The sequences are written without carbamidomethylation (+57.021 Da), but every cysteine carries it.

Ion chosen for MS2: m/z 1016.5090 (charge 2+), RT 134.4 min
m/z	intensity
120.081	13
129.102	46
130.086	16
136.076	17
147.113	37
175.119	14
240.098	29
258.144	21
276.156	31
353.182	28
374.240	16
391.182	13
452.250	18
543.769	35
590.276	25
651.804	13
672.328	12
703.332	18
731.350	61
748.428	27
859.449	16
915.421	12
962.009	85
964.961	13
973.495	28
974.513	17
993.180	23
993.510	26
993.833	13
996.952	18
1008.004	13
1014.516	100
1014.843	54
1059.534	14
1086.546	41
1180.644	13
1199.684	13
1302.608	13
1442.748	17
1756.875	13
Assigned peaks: 129.102 [y1-H2O]; 130.086 [y1-NH3]; 147.113 [y1]; 258.144 [y2-H2O]; 276.156 [y2]; 391.182 [y3]; 590.276 [y5]; 973.495 [b9]; 1008.004 [precursor-NH3^2]; 1059.534 [y9]; 1442.748 [b13]; 1756.875 [b16]
Peptide matches:
  SATVTRLEDLLQDAQDEK [high]
Elemental formula: C84H142N24O34
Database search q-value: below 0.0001
Protein's organism: Homo sapiens
Measured neutral mass: 2031.003 Da
Stretches of unproven order: S1-D9, L10-D13, A14-Q15

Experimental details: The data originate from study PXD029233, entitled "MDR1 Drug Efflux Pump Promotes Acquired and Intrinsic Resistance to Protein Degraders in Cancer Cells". The sample was obtained from Homo sapiens. Sample details: strain: SUM159; material: cancer cells; resistance: MZ1-resistant; extract: total proteome. The sample was digested using trypsin. The method of fragmentation was HCD.